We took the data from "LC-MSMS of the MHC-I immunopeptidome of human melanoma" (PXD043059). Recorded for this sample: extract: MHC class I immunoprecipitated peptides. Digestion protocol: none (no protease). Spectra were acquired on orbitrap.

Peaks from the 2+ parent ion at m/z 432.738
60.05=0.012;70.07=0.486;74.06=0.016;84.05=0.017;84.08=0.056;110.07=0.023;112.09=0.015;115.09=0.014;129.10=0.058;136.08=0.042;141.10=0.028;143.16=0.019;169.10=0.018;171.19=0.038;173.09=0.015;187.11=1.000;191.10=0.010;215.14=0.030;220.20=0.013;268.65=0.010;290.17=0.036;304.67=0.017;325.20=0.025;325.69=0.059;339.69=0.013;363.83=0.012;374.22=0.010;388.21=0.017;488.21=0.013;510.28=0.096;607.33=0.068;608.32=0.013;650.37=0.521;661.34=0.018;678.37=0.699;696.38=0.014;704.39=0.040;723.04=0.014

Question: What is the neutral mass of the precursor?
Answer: Neutral mass = 2 × (m/z − 1.00728) = 863.461 Da.

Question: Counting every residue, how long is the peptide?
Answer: 9 amino acid residues.

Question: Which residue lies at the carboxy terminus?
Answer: A, alanine.

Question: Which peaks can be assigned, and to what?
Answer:
187.11  y2
678.37  b7
650.37  a7
70.07  imm(P)
510.28  b5
607.33  b6
141.10  a2
325.20  b3
169.10  b2
661.34  b7-NH3
388.21  b8^2
84.05  imm(Q-NH3)
112.09  imm(R-NH3)
696.38  y7
339.69  b7^2

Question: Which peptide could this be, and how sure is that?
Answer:
* APRQGPAPA, 99%

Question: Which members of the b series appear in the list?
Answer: b2, b3, b5, b6, b7 and b8.

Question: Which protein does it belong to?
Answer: Adenomatous polyposis coli protein 2 (APC2, O95996), residues 2049 to 2057.

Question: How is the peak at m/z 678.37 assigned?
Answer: The peak at m/z 678.37 belongs to b7, i.e. the first 7 residues (APRQGPA), charge 1+.